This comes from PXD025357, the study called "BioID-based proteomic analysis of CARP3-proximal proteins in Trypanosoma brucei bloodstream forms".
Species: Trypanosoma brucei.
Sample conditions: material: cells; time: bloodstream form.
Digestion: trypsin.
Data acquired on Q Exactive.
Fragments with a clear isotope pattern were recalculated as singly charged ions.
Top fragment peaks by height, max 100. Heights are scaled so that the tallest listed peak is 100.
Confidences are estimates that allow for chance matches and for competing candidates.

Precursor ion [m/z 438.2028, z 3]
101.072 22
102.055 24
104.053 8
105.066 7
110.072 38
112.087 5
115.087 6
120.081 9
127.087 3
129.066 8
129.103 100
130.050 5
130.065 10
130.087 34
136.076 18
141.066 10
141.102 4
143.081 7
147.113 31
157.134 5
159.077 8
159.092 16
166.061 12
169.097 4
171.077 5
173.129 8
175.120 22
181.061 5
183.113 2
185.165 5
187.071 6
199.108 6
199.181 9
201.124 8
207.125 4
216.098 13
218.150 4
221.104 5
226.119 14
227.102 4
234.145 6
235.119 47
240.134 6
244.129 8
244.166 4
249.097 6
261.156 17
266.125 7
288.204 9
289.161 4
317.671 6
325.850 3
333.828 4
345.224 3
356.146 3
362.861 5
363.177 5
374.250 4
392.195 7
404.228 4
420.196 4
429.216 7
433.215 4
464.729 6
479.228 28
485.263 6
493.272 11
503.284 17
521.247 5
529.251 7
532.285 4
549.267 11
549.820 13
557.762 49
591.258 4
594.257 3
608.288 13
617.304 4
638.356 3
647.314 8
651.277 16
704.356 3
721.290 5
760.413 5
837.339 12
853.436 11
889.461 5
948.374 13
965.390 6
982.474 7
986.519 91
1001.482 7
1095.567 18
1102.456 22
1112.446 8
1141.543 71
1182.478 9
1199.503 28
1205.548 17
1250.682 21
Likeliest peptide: LPHQGEGDSMNK
ID confidence: near certain
Formula: C53H85N17O20S; Calculated mass: 1311.5877 Da; Explained intensity: 35%; Cleavages seen: 10 of 11; Protein match: Uncharacterized protein (Tb08.29H22.750, Q57VZ8); Residues: 524-535; Order not shown by the fragments: G5-E6
Annotated peaks: 129.103 y1-H2O+, 110.072 H immonium, 130.087 y1-NH3+, 147.113 y1+, 479.228 y4+, 1199.503 y11+, 102.055 E immonium, 1102.456 y10+, 101.072 Q immonium, 261.156 y2+, 651.277 y6+, 948.374 y9-NH3+, 837.339 y8+, 1182.478 y11-NH3+, 104.053 M immonium, 244.129 y2-NH3+, 392.195 y3+, 965.390 y9+, 363.177 internal-PHQ, 591.258 y11-H2O++, 420.196 internal-PHQG, 594.257 y5+